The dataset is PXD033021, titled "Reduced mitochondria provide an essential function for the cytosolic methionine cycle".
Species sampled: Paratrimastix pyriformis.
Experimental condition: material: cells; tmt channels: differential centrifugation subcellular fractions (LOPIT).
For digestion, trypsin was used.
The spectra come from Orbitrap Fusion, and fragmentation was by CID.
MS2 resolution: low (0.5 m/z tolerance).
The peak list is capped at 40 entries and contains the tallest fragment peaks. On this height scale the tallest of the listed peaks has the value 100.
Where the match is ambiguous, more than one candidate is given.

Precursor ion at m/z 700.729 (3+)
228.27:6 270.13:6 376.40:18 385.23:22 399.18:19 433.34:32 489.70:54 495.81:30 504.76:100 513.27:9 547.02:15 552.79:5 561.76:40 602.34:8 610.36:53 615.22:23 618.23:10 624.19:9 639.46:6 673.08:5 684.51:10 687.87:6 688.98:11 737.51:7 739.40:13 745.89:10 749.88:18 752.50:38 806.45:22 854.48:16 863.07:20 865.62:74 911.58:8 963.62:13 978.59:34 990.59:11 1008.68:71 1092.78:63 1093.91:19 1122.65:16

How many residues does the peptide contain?
The peptide has 16 residues.

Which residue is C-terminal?
Arginine, symbol R.

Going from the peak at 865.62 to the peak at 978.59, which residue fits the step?
The gap equals 112.97 and corresponds to leucine or isoleucine (L/I), which has a residue mass of 113.08.

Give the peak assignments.
385.23 = y3, 513.27 = y4, 610.36 = y5, 739.40 = y6, 854.48 = y7, 911.58 = y8, 1008.68 = y9, 504.76 = y9^2, 1122.65 = y10, 561.76 = y10^2, 618.23 = y11^2, 639.46 = b3, 752.50 = b4, 865.62 = b5, 433.34 = b5^2, 978.59 = b6, 1092.78 = b7, 547.02 = b7^2, 624.19 = b9^2, 745.89 = b11^2, 963.62 = b15^2, 270.13 = y2-H2O, 990.59 = y9-H2O, 552.79 = y10-H2O^2, 615.22 = b9-H2O^2, 1093.91 = b7 13C

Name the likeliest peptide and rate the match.
1. (tmt)-YVFLLLNPGDEPQPLR (99%)

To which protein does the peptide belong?
Multi Antimicrobial Extrusion (PAPYR_1668, A0ABQ8US49), residues 118 to 133.